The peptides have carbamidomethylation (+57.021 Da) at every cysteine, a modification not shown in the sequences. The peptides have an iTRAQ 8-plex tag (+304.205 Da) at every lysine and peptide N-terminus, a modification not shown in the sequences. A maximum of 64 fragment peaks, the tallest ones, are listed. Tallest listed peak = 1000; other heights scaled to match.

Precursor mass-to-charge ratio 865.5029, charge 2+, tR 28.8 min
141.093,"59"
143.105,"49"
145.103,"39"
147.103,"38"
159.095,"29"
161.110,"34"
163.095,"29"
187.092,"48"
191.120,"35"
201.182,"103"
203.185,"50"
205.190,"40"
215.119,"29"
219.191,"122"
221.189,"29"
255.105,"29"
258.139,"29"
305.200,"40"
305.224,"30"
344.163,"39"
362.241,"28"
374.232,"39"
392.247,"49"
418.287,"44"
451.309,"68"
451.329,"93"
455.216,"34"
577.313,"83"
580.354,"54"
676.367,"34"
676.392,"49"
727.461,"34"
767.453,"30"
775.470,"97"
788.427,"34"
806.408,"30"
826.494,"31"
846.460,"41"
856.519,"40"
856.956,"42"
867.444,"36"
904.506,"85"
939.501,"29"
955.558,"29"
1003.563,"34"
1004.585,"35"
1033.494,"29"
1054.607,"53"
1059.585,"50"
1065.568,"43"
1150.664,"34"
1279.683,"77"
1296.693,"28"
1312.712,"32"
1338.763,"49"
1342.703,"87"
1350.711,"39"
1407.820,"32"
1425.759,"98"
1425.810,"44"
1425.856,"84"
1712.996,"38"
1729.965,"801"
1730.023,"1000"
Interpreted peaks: 775.470 b5, 904.506 b6, 577.313 b3, 1279.683 b9, 580.354 y2, 1054.607 y6, 1338.763 y9, 392.247 b1, 676.392 b4, 1003.563 b7, 1150.664 b8, 826.494 y4, 955.558 y5
Peptide call: SNAVVEVFEK
Confidence in the match: firm, 99%
Mods: only the fixed ones
Molecular formula: C64[13C]14H128N18[15N]2O23
Theoretical neutral mass: 1728.9872 Da
Mass error: +2.4 ppm
Intensity explained: 15%
Backbone bonds with an ion: 8 of 9
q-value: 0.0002
Source protein: Probable 6-phosphogluconolactonase (Ahy_B09g098674, A0A444XRV6)
Residues: 68-77
Precursor neutral mass: 1728.991 Da
Residues the ladder does not order: N2-A3

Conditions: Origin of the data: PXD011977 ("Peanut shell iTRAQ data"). This sample is of Arachis hypogaea origin. Experimental condition: run type: fraction series; material: shell; extract: high-pH reversed-phase peptide fraction; itraq channels: mixed treatment conditions. Digestion was done with trypsin. Recorded on TripleTOF 5600.